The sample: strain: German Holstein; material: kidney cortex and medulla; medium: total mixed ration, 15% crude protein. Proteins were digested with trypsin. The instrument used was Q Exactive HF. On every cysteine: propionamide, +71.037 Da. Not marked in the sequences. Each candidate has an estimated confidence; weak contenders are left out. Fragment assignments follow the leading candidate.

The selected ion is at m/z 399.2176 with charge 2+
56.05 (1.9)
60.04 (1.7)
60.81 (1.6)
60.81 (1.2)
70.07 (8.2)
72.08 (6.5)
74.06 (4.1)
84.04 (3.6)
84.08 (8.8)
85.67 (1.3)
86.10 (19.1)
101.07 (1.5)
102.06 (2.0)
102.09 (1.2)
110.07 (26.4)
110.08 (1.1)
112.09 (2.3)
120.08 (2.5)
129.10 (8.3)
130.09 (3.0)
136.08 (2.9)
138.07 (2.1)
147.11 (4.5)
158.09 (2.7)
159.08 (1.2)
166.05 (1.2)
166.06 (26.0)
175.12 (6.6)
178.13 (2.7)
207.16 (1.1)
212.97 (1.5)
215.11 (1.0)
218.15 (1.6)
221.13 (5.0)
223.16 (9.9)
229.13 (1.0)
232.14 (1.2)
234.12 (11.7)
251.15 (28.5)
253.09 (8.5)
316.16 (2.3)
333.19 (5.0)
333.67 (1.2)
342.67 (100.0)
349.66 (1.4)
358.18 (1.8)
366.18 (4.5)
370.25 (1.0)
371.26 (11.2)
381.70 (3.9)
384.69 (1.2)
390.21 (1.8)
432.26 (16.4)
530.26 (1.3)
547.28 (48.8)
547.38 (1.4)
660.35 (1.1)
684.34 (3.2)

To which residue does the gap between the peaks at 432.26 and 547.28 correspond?
The spacing comes out at 115.02. That corresponds to aspartate (D), residue mass 115.03.

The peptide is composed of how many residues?
7 residues in total.

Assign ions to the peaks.
- y1 +R, 175.12
- y2 +G, 232.14
- y3 +T, 333.19
- y4 +V, 432.26
- y5 +D, 547.28
- y6 +H, 684.34
- y6++, 342.67
- b2 +IH, 251.15
- b3 +D, 366.18
- y1-NH3, 158.09
- y2-NH3, 215.11
- y3-NH3, 316.16
- y5-NH3, 530.26
- y6-H2O++, 333.67
- a2, 223.16
- p-H2O++, 390.21
- TG internal, 159.08
- HD internal, 253.09
- immonium V, 72.08
- immonium T, 74.06
- immonium L/I, 86.10
- immonium H, 110.07
- immonium R-NH3, 112.09

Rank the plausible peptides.
IHDVTGR (confident)